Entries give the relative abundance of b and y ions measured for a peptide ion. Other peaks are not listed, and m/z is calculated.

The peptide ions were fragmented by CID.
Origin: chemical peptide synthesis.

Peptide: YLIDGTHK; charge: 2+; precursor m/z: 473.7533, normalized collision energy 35
277.155: 40 [b(2)]
335.680: 6 [y(6) 2+]
390.239: 5 [b(3)]
392.222: 8 [y(7) 2+]
442.241: 18 [y(4)]
505.266: 6 [b(4)]
557.268: 23 [y(5)]
670.352: 100 [y(6)]
783.436: 6 [y(7)]
800.394: 3 [b(7)]

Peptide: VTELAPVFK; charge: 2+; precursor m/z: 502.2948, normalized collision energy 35
147.113: 2 [y(1)]
201.123: 26 [b(2)]
245.655: 1 [y(4) 2+]
294.181: 3 [y(2)]
330.166: 9 [b(3)]
393.250: 12 [y(3)]
402.237: 12 [y(7) 2+]
443.250: 20 [b(4)]
452.761: 28 [y(8) 2+]
490.302: 50 [y(4)]
514.287: 12 [b(5)]
561.340: 47 [y(5)]
611.340: 3 [b(6)]
674.424: 40 [y(6)]
710.408: 2 [b(7)]
803.466: 100 [y(7)]
857.477: 4 [b(8)]
904.514: 7 [y(8)]

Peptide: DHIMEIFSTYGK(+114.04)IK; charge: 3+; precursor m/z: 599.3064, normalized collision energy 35
183.592: 3 [b(3) 2+]
249.112: 4 [b(4) 2+]
253.093: 10 [b(2)]
260.197: 10 [y(2)]
280.182: 3 [y(4) 2+]
313.634: 5 [b(5) 2+]
361.713: 11 [y(5) 2+]
366.177: 7 [b(3)]
370.176: 3 [b(6) 2+]
412.237: 12 [y(6) 2+]
443.710: 29 [b(7) 2+]
455.753: 19 [y(7) 2+]
487.226: 8 [b(8) 2+]
497.218: 22 [b(4)]
502.335: 14 [y(3)]
529.287: 28 [y(8) 2+]
537.750: 11 [b(9) 2+]
559.356: 100 [y(4)]
585.830: 25 [y(9) 2+]
619.282: 2 [b(10) 2+]
626.260: 19 [b(5)]
647.792: 7 [b(11) 2+]
650.351: 11 [y(10) 2+]
715.871: 9 [y(11) 2+]
722.420: 63 [y(5)]
739.344: 62 [b(6)]
768.861: 9 [b(12) 2+]
772.413: 21 [y(12) 2+]
823.467: 31 [y(6)]
825.403: 19 [b(13) 2+]
840.943: 11 [y(13) 2+]
886.413: 32 [b(7)]
910.499: 27 [y(7)]
973.445: 11 [b(8)]
1057.568: 9 [y(8)]
1074.492: 5 [b(9)]
1237.556: 2 [b(10)]

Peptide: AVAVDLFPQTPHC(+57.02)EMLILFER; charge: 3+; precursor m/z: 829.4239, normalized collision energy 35
341.218: 2 [b(4)]
456.245: 2 [b(5)]
564.314: 1 [y(4)]
569.329: 6 [b(6)]
674.331: 1 [y(10) 2+]
716.398: 13 [b(7)]
718.853: 1 [b(13) 2+]
722.857: 4 [y(11) 2+]
773.381: 6 [y(12) 2+]
885.937: 100 [y(14) 2+]
959.471: 49 [y(15) 2+]
1016.013: 15 [y(16) 2+]
1073.527: 44 [y(17) 2+]
1123.061: 14 [y(18) 2+]
1158.579: 12 [y(19) 2+]

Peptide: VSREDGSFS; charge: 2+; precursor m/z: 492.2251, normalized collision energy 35
187.108: 2 [b(2)]
253.118: 31 [y(2)]
322.654: 3 [b(6) 2+]
343.209: 6 [b(3)]
366.170: 2 [b(7) 2+]
397.172: 3 [y(4)]
399.175: 3 [y(7) 2+]
439.704: 100 [b(8) 2+]
442.691: 2 [y(8) 2+]
472.251: 10 [b(4)]
512.199: 1 [y(5)]
587.278: 15 [b(5)]
641.241: 2 [y(6)]
644.300: 10 [b(6)]
731.332: 61 [b(7)]
797.342: 6 [y(7)]
878.400: 33 [b(8)]
884.374: 5 [y(8)]

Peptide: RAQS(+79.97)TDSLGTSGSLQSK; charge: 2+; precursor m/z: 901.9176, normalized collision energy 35
356.204: 6 [b(3)]
362.203: 7 [y(3)]
470.200: 1 [b(8) 2+]
475.287: 10 [y(4)]
498.711: 1 [b(9) 2+]
532.783: 1 [y(11) 2+]
549.235: 1 [b(10) 2+]
562.320: 12 [y(5)]
619.341: 21 [y(6)]
624.250: 4 [b(5)]
664.778: 7 [b(13) 2+]
706.373: 33 [y(7)]
721.320: 2 [b(14) 2+]
724.319: 2 [y(14) 2+]
739.277: 78 [b(6)]
785.349: 3 [b(15) 2+]
788.349: 13 [y(15) 2+]
807.421: 23 [y(8)]
826.309: 32 [b(7)]
828.865: 19 [b(16) 2+]
864.442: 65 [y(9)]
939.393: 21 [b(8)]
977.526: 17 [y(10)]
996.415: 16 [b(9)]
1064.558: 100 [y(11)]
1097.462: 2 [b(10)]
1179.585: 14 [y(12)]
1184.494: 2 [b(11)]
1241.516: 3 [b(12)]
1280.633: 36 [y(13)]
1328.548: 1 [b(13)]
1441.632: 6 [b(14)]
1447.631: 14 [y(14)]
1569.690: 22 [b(15)]

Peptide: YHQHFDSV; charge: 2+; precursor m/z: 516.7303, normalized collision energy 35
205.118: 18 [y(2)]
283.627: 15 [b(4) 2+]
301.130: 47 [b(2)]
320.145: 4 [y(3)]
357.161: 5 [b(5) 2+]
414.675: 80 [b(6) 2+]
429.188: 11 [b(3)]
435.199: 38 [y(7) 2+]
458.191: 100 [b(7) 2+]
467.214: 33 [y(4)]
566.247: 22 [b(4)]
604.273: 7 [y(5)]
713.315: 22 [b(5)]
732.331: 22 [y(6)]
828.342: 31 [b(6)]
869.390: 18 [y(7)]
915.374: 4 [b(7)]